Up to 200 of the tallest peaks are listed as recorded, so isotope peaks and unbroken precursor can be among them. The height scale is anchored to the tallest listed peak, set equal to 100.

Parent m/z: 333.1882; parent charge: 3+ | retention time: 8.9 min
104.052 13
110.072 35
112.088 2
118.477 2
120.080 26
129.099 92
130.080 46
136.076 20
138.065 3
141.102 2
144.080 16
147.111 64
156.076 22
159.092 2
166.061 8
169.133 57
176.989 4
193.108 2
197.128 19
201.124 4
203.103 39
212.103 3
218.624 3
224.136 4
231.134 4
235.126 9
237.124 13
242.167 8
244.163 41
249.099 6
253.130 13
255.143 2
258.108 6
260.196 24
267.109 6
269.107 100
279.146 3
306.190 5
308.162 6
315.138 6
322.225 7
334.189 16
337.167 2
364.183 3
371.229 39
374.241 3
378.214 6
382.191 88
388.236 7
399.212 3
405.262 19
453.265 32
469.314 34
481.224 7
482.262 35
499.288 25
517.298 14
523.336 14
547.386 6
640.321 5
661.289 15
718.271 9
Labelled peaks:
ion	m/z
imm M	104.052
imm H	110.072
y1	147.111
y2	260.196
b2	269.107
b3-H2O	364.183
y3-NH3	371.229
b3	382.191
y4-H2O	499.288
y4	517.298
First choice: MHIVEQLK (0.95)
Formula: C44H76N12O12S
Cleavages seen: 5 of 7
Neutral mass: 996.543 Da
Termini: one end was not made by the enzyme

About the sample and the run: Digested with trypsin.